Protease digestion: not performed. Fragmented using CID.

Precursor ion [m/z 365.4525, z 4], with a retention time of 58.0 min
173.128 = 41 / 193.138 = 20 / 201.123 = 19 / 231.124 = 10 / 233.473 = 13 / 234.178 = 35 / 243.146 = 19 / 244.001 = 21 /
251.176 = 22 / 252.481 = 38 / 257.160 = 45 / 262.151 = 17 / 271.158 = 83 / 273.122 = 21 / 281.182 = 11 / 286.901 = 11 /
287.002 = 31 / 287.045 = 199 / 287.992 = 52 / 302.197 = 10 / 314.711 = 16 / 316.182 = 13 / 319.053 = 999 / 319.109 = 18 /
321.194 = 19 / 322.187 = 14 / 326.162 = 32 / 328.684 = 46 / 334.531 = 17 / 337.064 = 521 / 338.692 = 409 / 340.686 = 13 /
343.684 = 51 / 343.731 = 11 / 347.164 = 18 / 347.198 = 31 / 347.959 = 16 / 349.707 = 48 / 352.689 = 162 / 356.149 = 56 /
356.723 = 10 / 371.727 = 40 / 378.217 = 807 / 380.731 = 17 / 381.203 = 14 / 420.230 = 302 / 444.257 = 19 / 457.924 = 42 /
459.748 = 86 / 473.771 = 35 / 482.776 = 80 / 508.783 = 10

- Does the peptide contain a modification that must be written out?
  Negative.

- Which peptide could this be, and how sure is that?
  {"SLRSPYGGGRPGRV": "very high, 99%"}

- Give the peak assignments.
  321.194 [y6^2], 349.707 [y7^2], 233.473 [y7^3], 378.217 [y8^2], 252.481 [y8^3], 459.748 [y9^2], 420.230 [y12^3], 457.924 [y13^3], 201.123 [b2], 444.257 [b4], 271.158 [b5^2], 352.689 [b6^2], 381.203 [b7^2], 257.160 [y2-NH3], 262.151 [b5-H2O^2], 343.684 [b6-H2O^2], 173.128 [a2]